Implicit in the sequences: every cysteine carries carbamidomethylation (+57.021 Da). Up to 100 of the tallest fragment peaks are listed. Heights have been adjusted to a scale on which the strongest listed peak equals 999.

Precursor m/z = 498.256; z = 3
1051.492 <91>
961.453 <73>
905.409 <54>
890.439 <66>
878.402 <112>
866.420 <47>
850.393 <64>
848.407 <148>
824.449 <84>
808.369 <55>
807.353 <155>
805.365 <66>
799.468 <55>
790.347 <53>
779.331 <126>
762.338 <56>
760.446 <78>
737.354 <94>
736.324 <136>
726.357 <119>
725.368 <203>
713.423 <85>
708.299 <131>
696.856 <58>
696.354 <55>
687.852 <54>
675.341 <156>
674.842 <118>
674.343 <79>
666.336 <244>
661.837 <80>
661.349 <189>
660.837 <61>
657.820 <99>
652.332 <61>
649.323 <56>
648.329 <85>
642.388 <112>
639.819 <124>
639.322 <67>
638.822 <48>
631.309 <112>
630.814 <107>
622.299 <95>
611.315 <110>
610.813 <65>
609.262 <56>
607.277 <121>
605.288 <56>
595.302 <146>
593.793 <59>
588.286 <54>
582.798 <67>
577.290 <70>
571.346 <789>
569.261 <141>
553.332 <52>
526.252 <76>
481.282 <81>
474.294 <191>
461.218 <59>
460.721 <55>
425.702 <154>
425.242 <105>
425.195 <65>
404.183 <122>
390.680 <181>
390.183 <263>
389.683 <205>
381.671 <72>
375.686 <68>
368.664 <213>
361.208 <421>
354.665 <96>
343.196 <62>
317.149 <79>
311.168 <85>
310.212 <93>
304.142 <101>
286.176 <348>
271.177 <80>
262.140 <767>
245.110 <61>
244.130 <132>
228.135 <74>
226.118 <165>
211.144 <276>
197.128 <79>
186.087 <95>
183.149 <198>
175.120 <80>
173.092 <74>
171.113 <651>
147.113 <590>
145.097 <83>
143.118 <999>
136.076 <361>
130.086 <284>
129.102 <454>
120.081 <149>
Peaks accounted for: 143.118 a2; 571.346 y5; 262.140 y2; 171.113 b2; 147.113 y1; 129.102 y1-H2O; 361.208 y3; 286.176 y5++; 130.086 y1-NH3; 211.144 internal PL; 183.149 internal PL-CO; 474.294 y4; 848.407 y8-H2O; 244.130 y2-H2O; 642.388 y6; 611.315 y12++; 425.242 internal PLVD; 186.087 internal GQ; 310.212 internal PLV; 1051.492 y10; 311.168 b4-H2O; 713.423 y7; 145.097 internal AT-CO; 481.282 b6-H2O; 661.837 y13++; 526.252 y10++; 228.135 internal GLG; 173.092 internal AT; 582.798 y11++; 425.195 y8-NH3++; 343.196 y3-H2O; 245.110 y2-NH3; 762.338 b8-H2O; 905.409 b10-NH3; 553.332 y5-H2O; 866.420 y8
Putative peptide: VATGLGQEAAPLVDK with an aluminium ion in place of three protons (+23.958 Da); the site is not settled (prob. 0.90)
Protein's organism: Dicentrarchus labrax; Precursor neutral mass: 1491.746 Da

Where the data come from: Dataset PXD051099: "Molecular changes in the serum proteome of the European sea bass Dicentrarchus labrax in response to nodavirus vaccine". Sample: Dicentrarchus labrax. Experimental condition: material: blood serum. Digestion was done with trypsin. The mass spectrometer used for acquisition was Orbitrap Exploris 480.